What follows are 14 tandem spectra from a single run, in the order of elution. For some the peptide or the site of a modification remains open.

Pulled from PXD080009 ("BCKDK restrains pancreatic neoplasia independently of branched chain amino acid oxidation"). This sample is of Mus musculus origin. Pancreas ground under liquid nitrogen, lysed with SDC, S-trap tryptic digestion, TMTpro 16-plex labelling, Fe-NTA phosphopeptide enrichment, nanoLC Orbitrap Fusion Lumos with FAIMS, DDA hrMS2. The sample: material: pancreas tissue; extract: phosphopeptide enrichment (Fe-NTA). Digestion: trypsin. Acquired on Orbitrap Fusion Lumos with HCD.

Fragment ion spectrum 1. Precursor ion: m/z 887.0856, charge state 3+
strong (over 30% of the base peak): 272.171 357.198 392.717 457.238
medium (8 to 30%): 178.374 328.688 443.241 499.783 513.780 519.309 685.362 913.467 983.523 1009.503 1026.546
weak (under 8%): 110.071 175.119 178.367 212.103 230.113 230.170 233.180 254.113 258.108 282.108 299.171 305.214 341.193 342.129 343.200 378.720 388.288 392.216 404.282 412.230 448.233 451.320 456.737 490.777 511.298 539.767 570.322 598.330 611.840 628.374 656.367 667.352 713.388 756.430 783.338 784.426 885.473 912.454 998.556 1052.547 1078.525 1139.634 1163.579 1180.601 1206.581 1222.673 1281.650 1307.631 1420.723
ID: (+304.21)-VDHGAEIITQ(+0.98)S(+79.97)PSRSSVAS(+79.97)PR
Reliability: weak
Other possibilities: (+304.21)-VDHGAEIIT(+79.97)QSPSRSSVAS(+79.97)PR as its M+1 isotope (very weak); (+304.21)-VDHGAEIITQS(+79.97)PSRSSVAS(+79.97)PR as its M+1 isotope (very weak)
Protein match: Microtubule-associated protein 2 (Map2, P20357)
Annotation for the first candidate:
110.071 → imm H
175.119 → y1
258.108 → GAE internal
272.171 → y2
305.214 → intact tag
328.688 → b3^2+
341.193 → y3-H3PO4
357.198 → b4^2+
392.717 → b5^2+
404.282 → b1
412.230 → y4-H3PO4
448.233 → b6-H2O^2+
457.238 → b6^2+
511.298 → y5-H3PO4
513.780 → b7^2+
519.309 → b2
570.322 → b8^2+
598.330 → y6-H3PO4
611.840 → b9-H2O^2+
628.374 → a3
656.367 → b3
685.362 → b10^2+
713.388 → b4
756.430 → a5
783.338 → y7
784.426 → b5
885.473 → a6
913.467 → b6
998.556 → a7
1026.546 → b7
1139.634 → b8
1222.673 → b9-H2O

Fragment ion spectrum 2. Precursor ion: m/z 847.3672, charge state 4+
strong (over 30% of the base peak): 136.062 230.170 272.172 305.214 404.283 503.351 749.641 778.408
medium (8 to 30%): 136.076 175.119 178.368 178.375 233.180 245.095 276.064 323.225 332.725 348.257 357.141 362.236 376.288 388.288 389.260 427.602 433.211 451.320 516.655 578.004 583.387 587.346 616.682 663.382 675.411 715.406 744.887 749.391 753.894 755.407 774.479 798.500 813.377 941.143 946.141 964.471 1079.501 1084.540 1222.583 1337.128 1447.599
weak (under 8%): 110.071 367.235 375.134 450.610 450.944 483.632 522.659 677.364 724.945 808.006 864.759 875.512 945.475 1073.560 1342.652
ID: (+304.21)-VVC(+57.02)DADDS(+79.97)DS(+79.97)DVVS(+79.97)DK(+304.21)S(+79.97)GK(+304.21)R
Reliability: strong
Theoretical neutral mass: 3385.4410 Da
Share of listed intensity explained: 27%
Bonds covered: 8 of 19
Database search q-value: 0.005
Protein match: Protein IWS1 homolog (Iws1, Q8C1D8)
Annotation:
175.119 → y1
305.214 → intact tag
332.725 → y3^2+
367.235 → y4-H3PO4^2+
375.134 → VC(+57.02)D internal
376.288 → a1
404.283 → b1
503.351 → b2
583.387 → y5-H3PO4^2+
663.382 → b3
778.408 → b4
964.471 → b6
1079.501 → b7

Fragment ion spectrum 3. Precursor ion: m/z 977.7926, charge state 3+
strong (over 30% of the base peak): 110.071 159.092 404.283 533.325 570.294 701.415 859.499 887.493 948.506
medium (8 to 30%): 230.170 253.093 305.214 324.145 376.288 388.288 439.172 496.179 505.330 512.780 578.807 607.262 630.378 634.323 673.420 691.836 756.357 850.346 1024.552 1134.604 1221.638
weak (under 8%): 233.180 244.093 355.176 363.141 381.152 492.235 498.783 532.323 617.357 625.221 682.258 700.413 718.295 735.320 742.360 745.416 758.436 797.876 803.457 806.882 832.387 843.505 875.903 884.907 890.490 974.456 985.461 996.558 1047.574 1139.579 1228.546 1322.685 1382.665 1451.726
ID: (+304.21)-VEPAWHDQDETSSVK(+304.21)S(+79.97)DGAGGA
Reliability: strong
Theoretical neutral mass: 2930.3581 Da
Share of listed intensity explained: 85%
Bonds covered: 11 of 21
Protein match: La-related protein 1 (Larp1, Q6ZQ58)
Annotation:
110.071 → imm H
159.092 → imm W
244.093 → DQ internal
253.093 → HD internal
305.214 → intact tag
324.145 → WH internal
355.176 → PAW internal
376.288 → a1
381.152 → HDQ internal
404.283 → b1
439.172 → WHD internal
492.235 → PAWH internal
496.179 → HDQD internal
505.330 → a2
512.780 → b6^2+
533.325 → b2
570.294 → b7^2+
607.262 → PAWHD internal
630.378 → b3
634.323 → b8^2+
673.420 → a4
691.836 → b9^2+
701.415 → b4
735.320 → PAWHDQ internal
756.357 → b10^2+
797.876 → b11-H2O^2+
806.882 → b11^2+
859.499 → a5
884.907 → b13-H2O^2+
887.493 → b5
948.506 → y8-H3PO4
996.558 → a6
1024.552 → b6
1047.574 → y9-H3PO4
1134.604 → y10-H3PO4
1139.579 → b7
1221.638 → y11-H3PO4
1322.685 → y12-H3PO4
1382.665 → b9
1451.726 → y13-H3PO4

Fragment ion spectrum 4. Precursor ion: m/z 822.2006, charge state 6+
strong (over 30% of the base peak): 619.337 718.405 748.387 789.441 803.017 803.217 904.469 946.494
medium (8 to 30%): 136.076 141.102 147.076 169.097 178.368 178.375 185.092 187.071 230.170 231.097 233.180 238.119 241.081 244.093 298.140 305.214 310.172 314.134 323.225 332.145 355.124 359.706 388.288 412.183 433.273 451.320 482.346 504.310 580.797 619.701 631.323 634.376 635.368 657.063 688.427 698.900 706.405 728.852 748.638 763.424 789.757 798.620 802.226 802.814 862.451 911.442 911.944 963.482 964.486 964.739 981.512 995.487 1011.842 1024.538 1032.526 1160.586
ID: (+304.21)-QADVADQQTTELPAENGETENQS(+79.97)PAS(+79.97)EEEK(+304.21)EAK(+304.21)S(+79.97)D
Reliability: moderate
Other possibilities: (+304.21)-QADVADQQTT(+79.97)ELPAENGETENQSPAS(+79.97)EEEK(+304.21)EAK(+304.21)S(+79.97)D (very weak); (+304.21)-QADVADQQTTELPAENGET(+79.97)ENQSPAS(+79.97)EEEK(+304.21)EAK(+304.21)S(+79.97)D (very weak)
These differ only in where the modification sits.
Protein match: Non-histone chromosomal protein HMG-14 (Hmgn1, P18608)
Annotation for the first candidate:
298.140 → PAE internal
305.214 → intact tag
314.134 → TTE-H2O internal
332.145 → TTE internal
412.183 → PAEN internal
433.273 → b1
504.310 → b2
619.337 → b3
634.376 → y6-H3PO4^2+
635.368 → y3-H3PO4
698.900 → y7-H3PO4^2+
706.405 → y4-H3PO4
718.405 → b4
763.424 → y8-H3PO4^2+
789.441 → b5
904.469 → b6
911.442 → y10-H3PO4^2+
911.944 → y10-H3PO4^2+ M+1
995.487 → y12-H3PO4^2+
1032.526 → b7
1160.586 → b8

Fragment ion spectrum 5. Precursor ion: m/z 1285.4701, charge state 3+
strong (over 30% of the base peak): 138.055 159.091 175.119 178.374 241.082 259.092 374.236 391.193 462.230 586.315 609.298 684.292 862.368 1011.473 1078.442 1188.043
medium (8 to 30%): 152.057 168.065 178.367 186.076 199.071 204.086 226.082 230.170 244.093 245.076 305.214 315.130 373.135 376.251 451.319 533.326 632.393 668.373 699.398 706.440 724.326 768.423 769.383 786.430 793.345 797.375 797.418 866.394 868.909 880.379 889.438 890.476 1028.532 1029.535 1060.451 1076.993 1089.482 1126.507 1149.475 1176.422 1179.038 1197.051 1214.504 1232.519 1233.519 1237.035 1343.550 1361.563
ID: (+304.21)-S(+79.97)PDLSNQNS(+79.97)DQANEEWETAS(+79.97)ESS(+79.97)DFASER
Reliability: weak
Other possibilities: (+304.21)-S(+79.97)PDLSNQNSDQANEEWET(+79.97)AS(+79.97)ESS(+79.97)DFASER (very weak)
These differ only in where the modification sits.
Annotation for the first candidate:
159.091 → imm W
175.119 → y1
305.214 → intact tag
315.130 → DQA internal
373.135 → NEE internal
391.193 → y3
462.230 → y4
586.315 → b3-H3PO4
609.298 → y5
684.292 → b3
699.398 → b4-H3PO4
724.326 → y6
769.383 → a4
786.430 → b5-H3PO4
793.345 → y7-H3PO4
797.375 → b4
866.394 → b5-H2O
880.379 → y8-H3PO4
1028.532 → b7-H3PO4
1029.535 → b7-H3PO4 M+1
1126.507 → b7
1176.422 → y10-H3PO4

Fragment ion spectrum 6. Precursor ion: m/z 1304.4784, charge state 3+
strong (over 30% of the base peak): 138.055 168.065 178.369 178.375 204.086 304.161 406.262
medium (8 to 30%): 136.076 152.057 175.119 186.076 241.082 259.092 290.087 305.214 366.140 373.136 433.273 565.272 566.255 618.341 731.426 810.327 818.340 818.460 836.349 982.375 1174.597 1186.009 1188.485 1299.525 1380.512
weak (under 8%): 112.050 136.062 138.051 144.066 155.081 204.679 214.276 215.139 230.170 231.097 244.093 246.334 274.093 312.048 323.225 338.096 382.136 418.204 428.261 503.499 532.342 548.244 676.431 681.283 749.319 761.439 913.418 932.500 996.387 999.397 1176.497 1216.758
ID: (+304.21)-TPDLSNQNS(+79.97)S(+79.97)DQANEEWETAS(+79.97)ESS(+79.97)DFNER
Reliability: very weak
Other possibilities: (+304.21)-TPDLSNQNS(+79.97)S(+79.97)DQANEEWET(+79.97)ASESS(+79.97)DFNER (very weak)
These differ only in where the modification sits.
Annotation for the first candidate:
175.119 → y1
304.161 → y2
305.214 → intact tag
373.136 → NEE internal
406.262 → b1
418.204 → y3
548.244 → y4-NH3
565.272 → y4
618.341 → b3
731.426 → b4
749.319 → y6-H3PO4
818.460 → b5
836.349 → y7-H3PO4
932.500 → b6
1174.597 → b8

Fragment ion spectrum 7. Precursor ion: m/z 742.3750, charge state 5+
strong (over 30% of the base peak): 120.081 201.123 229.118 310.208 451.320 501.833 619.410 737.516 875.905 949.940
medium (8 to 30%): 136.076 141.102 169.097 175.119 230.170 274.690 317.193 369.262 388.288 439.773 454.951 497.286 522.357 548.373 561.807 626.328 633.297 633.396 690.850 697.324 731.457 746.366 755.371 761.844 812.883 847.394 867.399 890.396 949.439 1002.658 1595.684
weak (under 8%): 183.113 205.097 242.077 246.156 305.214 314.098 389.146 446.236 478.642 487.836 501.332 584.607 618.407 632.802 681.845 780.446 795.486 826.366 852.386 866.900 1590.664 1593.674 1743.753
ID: (+304.21)-K(+304.21)PPAPPS(+79.97)PVQSQS(+79.97)PSTNWS(+79.97)PAVPAK(+304.21)
Reliability: weak
Other possibilities: (+304.21)-K(+304.21)PPAPPS(+79.97)PVQSQSPS(+79.97)TNWS(+79.97)PAVPAK(+304.21) (very weak); (+304.21)-K(+304.21)PPAPPS(+79.97)PVQSQS(+79.97)PS(+79.97)TNWSPAVPAK(+304.21) (very weak); (+304.21)-K(+304.21)PPAPPS(+79.97)PVQS(+79.97)QS(+79.97)PSTNWSPAVPAK(+304.21) (very weak)
These differ only in where the modification sits.
Annotation for the first candidate:
305.214 → intact tag
310.208 → y3^2+
369.262 → b1^2+
451.320 → y1
501.833 → b4^2+
522.357 → y2
619.410 → y3
633.396 → b7-H3PO4^2+
731.457 → b9-H3PO4^2+
737.516 → b1
780.446 → b9^2+
795.486 → b10-H3PO4^2+
1002.658 → b4

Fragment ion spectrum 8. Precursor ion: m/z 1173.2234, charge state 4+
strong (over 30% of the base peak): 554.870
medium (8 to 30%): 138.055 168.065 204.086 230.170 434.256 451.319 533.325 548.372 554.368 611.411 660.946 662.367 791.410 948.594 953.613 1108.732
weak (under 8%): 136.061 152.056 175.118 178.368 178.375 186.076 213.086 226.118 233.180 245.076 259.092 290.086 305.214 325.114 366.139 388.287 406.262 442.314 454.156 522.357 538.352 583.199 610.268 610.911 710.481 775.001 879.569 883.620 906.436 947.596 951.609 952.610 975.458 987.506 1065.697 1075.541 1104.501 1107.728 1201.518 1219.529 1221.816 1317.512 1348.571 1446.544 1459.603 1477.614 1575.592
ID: (+304.21)-EVEEDS(+79.97)EDEEM(+15.99)S(+79.97)EDEDDS(+79.97)S(+79.97)GEEEVVIPQK(+304.21)K(+304.21)
Reliability: very strong
Theoretical neutral mass: 4688.8761 Da
Share of listed intensity explained: 60%
Bonds covered: 15 of 29
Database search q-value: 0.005
Protein match: Nucleolin (Ncl, P09405)
Annotation:
226.118 → PQ internal
245.076 → ED internal
259.092 → EE internal
305.214 → intact tag
406.262 → a1
434.256 → b1
442.314 → y2^2+
451.319 → y1
533.325 → b2
554.870 → y4^2+
611.411 → y5^2+
660.946 → y6^2+
662.367 → b3
710.481 → y7^2+
775.001 → y8^2+
791.410 → b4
883.620 → y2
906.436 → b5
975.458 → b6-H3PO4
1104.501 → b7-H3PO4
1108.732 → y4
1219.529 → b8-H3PO4
1221.816 → y5
1317.512 → b8
1348.571 → b9-H3PO4
1446.544 → b9
1477.614 → b10-H3PO4
1575.592 → b10

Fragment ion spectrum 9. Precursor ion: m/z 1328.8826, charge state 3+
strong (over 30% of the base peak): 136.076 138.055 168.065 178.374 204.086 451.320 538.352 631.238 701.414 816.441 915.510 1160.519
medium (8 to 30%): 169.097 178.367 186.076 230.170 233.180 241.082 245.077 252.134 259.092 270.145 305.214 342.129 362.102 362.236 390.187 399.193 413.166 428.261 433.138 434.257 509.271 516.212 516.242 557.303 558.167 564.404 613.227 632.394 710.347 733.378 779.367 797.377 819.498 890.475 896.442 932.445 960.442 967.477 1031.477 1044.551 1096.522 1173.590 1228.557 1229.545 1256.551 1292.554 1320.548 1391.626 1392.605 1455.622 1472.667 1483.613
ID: (+304.21)-GM(+15.99)SNSYAEC(+57.02)YPATMDDMAVDS(+79.97)DEEVDYSK(+304.21)
Reliability: very strong
Theoretical neutral mass: 3983.6268 Da
Share of listed intensity explained: 65%
Bonds covered: 17 of 28
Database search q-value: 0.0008
Protein match: Protein Red (Ik, Q9Z1M8)
Annotation:
136.076 → imm Y
169.097 → PA internal
241.082 → EE-H2O internal
245.077 → DE internal
252.134 → PAT-H2O internal
259.092 → EE internal
270.145 → PAT internal
305.214 → intact tag
362.102 → MDD internal
362.236 → b1
433.138 → DDMA internal
451.320 → y1
509.271 → b2
516.212 → PATMD internal
538.352 → y2
631.238 → PATMDD internal
701.414 → y3
710.347 → b4
733.378 → b5-CH4SO
779.367 → b5-H2O
797.377 → b5
816.441 → y4
896.442 → b6-CH4SO
915.510 → y5
932.445 → a6
960.442 → b6
967.477 → b7-CH4SO
1031.477 → b7
1044.551 → y6
1096.522 → b8-CH4SO
1160.519 → b8
1173.590 → y7
1256.551 → b9-CH4SO
1292.554 → a9
1320.548 → b9
1455.622 → y9
1472.667 → y10-H3PO4
1483.613 → b10

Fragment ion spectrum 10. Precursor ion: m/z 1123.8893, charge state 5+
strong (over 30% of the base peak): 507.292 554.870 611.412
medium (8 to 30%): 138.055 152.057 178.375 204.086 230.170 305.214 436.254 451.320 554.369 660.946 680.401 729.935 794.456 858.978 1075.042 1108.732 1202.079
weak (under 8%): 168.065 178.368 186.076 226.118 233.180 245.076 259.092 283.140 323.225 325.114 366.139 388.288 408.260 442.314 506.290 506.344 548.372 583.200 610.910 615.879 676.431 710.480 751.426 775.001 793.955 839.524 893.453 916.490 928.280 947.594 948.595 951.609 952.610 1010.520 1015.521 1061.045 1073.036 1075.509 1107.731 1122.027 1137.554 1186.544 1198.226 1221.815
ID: (+304.21)-MAPPPK(+304.21)EVEEDS(+79.97)EDEEM(+15.99)S(+79.97)EDEDDS(+79.97)S(+79.97)GEEEVVIPQK(+304.21)K(+304.21)
Reliability: strong
Theoretical neutral mass: 5614.4141 Da
Share of listed intensity explained: 65%
Bonds covered: 19 of 35
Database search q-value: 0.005
Protein match: Nucleolin (Ncl, P09405)
Annotation:
226.118 → PQ internal
245.076 → ED internal
259.092 → EE internal
305.214 → intact tag
408.260 → a1
436.254 → b1
442.314 → y2^2+
451.320 → y1
506.344 → y3^2+
507.292 → b2
554.870 → y4^2+
611.412 → y5^2+
615.879 → b6^2+
660.946 → y6^2+
680.401 → b7^2+
710.480 → y7^2+
729.935 → b8^2+
775.001 → y8^2+
794.456 → b9^2+
839.524 → y9^2+
858.978 → b10^2+
916.490 → b11^2+
1015.521 → b13-H3PO4^2+
1073.036 → b14-H3PO4^2+
1108.732 → y4
1122.027 → b14^2+
1137.554 → b15-H3PO4^2+
1186.544 → b15^2+
1202.079 → b16-H3PO4^2+
1221.815 → y5

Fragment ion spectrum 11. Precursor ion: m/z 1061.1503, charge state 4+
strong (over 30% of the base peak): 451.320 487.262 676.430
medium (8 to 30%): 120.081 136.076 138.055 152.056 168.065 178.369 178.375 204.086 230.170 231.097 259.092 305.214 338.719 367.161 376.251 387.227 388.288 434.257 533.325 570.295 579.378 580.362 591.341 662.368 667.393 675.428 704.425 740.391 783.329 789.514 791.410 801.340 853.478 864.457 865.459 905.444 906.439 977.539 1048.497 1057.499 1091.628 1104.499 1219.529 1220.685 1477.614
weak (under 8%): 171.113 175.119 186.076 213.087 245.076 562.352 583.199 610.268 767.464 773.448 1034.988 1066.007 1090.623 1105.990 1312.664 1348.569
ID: (+304.21)-EVEEDS(+79.97)EDEEMS(+79.97)EDEDDS(+79.97)S(+79.97)GEEEVVIPQK(+304.21)
Reliability: strong
Theoretical neutral mass: 4240.5791 Da
Share of listed intensity explained: 36%
Bonds covered: 9 of 28
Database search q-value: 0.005
Protein match: Nucleolin (Ncl, P09405)
Annotation:
305.214 → intact tag
338.719 → y3^2+
434.257 → b1
451.320 → y1
533.325 → b2
562.352 → y2-NH3
579.378 → y2
662.368 → b3
676.430 → y3
789.514 → y4
791.410 → b4
906.439 → b5
1104.499 → b7-H3PO4
1219.529 → b8-H3PO4
1348.569 → b9-H3PO4
1477.614 → b10-H3PO4

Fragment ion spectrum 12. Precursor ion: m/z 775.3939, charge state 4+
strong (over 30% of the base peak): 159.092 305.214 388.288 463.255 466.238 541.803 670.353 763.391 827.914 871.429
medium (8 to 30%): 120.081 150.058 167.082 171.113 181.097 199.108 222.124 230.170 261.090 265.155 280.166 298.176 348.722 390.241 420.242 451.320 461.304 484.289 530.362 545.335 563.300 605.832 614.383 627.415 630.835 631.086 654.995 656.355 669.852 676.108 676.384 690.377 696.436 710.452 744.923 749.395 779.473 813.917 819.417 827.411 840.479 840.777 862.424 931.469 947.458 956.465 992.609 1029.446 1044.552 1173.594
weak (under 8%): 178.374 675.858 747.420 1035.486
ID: (+304.21)-DK(+304.21)DDQEWESTS(+79.97)PPK(+304.21)PTVF
Reliability: moderate
Other possibilities: (+304.21)-DK(+304.21)DDQEWES(+79.97)TSPPK(+304.21)PTVF (very weak); (+304.21)-DK(+304.21)DDQEWEST(+79.97)SPPK(+304.21)PTVF (very weak)
These differ only in where the modification sits.
Protein match: Death-associated protein 1 (Dap, Q91XC8)
Annotation for the first candidate:
120.081 → imm F
159.092 → imm W
265.155 → y2
280.166 → PTV-H2O internal
298.176 → PTV internal
305.214 → intact tag
420.242 → b1
463.255 → y4
484.289 → b3^2+
541.803 → b4^2+
545.335 → y7^2+
605.832 → b5^2+
627.415 → PPK(+304.21) internal
670.353 → b6^2+
763.391 → b7^2+
827.914 → b8^2+
862.424 → b9-H2O^2+
871.429 → b9^2+
956.465 → b11-H3PO4^2+
992.609 → y6

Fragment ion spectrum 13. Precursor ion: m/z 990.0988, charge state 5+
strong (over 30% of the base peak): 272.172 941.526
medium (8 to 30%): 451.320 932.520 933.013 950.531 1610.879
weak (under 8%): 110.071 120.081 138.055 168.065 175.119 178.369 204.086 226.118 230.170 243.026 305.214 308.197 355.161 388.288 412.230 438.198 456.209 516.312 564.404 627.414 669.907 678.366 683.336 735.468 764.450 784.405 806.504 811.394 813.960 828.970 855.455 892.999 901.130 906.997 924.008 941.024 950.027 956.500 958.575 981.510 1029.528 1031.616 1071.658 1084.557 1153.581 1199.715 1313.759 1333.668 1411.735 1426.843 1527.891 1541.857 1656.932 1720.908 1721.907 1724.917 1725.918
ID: (+304.21)-FTSSQTQS(+79.97)PT(+79.97)PPK(+304.21)PPS(+79.97)PSFELGLSNFPPLPGAAGNLK(+304.21)
Reliability: weak
Other possibilities: (+304.21)-FTSSQTQS(+79.97)PT(+79.97)PPK(+304.21)PPSPSFELGLS(+79.97)NFPPLPGAAGNLK(+304.21) (very weak); (+304.21)-FTSSQTQS(+79.97)PT(+79.97)PPK(+304.21)PPSPS(+79.97)FELGLSNFPPLPGAAGNLK(+304.21) (very weak); (+304.21)-FTSSQTQS(+79.97)PTPPK(+304.21)PPS(+79.97)PSFELGLS(+79.97)NFPPLPGAAGNLK(+304.21) (very weak)
These differ only in where the modification sits.
Annotation for the first candidate:
120.081 → imm F
305.214 → intact tag
451.320 → y1
516.312 → y8^2+
564.404 → y2
669.907 → y11^2+
735.468 → y4
806.504 → y5
855.455 → b5
956.500 → b6
1029.528 → b13-H3PO4^2+
1031.616 → y8
1084.557 → b7
1153.581 → b8-H3PO4

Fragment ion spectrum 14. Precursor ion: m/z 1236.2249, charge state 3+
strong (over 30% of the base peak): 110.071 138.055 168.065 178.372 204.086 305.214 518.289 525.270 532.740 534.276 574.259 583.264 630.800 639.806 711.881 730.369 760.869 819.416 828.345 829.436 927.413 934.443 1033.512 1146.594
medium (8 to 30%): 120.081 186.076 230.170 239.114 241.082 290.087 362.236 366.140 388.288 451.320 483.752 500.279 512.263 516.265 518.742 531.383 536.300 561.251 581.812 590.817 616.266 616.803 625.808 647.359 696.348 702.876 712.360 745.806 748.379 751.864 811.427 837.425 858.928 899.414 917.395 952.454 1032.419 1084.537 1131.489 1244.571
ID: (+304.21)-GSS(+79.97)PDVHTLLEITEESDAVLVDK(+304.21)S(+79.97)DS(+79.97)D
Reliability: moderate
Other possibilities: (+304.21)-GS(+79.97)SPDVHTLLEITEESDAVLVDK(+304.21)S(+79.97)DS(+79.97)D (very weak)
These differ only in where the modification sits.
Protein match: Caveolae-associated protein 1 (Cavin1, O54724)
Annotation for the first candidate:
110.071 → imm H
239.114 → HT internal
305.214 → intact tag
362.236 → b1
483.752 → b7-H3PO4^2+
518.289 → b3-H3PO4
532.740 → b7^2+
534.276 → b8-H3PO4^2+
574.259 → b8-H2O^2+
583.264 → b8^2+
590.817 → b9-H3PO4^2+
616.266 → b3
630.800 → b9-H2O^2+
639.806 → b9^2+
647.359 → b10-H3PO4^2+
696.348 → b10^2+
711.881 → b11-H3PO4^2+
730.369 → b5-H3PO4
751.864 → b11-H2O^2+
760.869 → b11^2+
828.345 → b5
829.436 → b6-H3PO4
858.928 → b13-H2O^2+
899.414 → a6
917.395 → y5-H3PO4
927.413 → b6
1032.419 → y6-H3PO4
1084.537 → b18-H3PO4^2+
1131.489 → y7-H3PO4
1244.571 → y8-H3PO4